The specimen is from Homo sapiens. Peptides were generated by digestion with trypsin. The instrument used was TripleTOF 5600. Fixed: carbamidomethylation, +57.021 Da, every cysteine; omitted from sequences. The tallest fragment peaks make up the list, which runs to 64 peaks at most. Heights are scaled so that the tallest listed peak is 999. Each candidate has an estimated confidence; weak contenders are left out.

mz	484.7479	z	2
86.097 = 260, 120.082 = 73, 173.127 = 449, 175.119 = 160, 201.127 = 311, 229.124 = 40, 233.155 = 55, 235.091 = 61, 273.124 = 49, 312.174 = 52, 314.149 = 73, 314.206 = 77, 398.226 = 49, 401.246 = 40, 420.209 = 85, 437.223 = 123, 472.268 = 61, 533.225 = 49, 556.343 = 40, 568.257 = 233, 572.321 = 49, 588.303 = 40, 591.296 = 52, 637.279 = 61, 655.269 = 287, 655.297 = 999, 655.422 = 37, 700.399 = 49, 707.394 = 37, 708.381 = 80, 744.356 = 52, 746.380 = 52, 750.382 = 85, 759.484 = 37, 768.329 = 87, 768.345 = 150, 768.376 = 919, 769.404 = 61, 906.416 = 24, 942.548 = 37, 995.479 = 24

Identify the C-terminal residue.
It is arginine (R).

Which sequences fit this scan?
SIISMFDR, probability 99%

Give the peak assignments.
| m/z | ion |
|---|---|
| 175.119 | y1 |
| 437.223 | y3 |
| 568.257 | y4 |
| 655.297 | y5 |
| 768.376 | y6 |
| 201.127 | b2 |
| 314.206 | b3 |
| 401.246 | b4 |
| 273.124 | y2-NH3 |
| 637.279 | y5-H2O |
| 750.382 | y6-H2O |
| 173.127 | a2 |
| 86.097 | imm L/I |
| 120.082 | imm F |

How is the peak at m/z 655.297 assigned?
m/z 655.297 represents y5, namely the last 5 residues (SMFDR), charge 1+.

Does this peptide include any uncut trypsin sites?
No missed cleavages.

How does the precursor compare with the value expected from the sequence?
m/z (calc) = 484.7471; error = +1.6 ppm.

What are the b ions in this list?
b2, b3 and b4.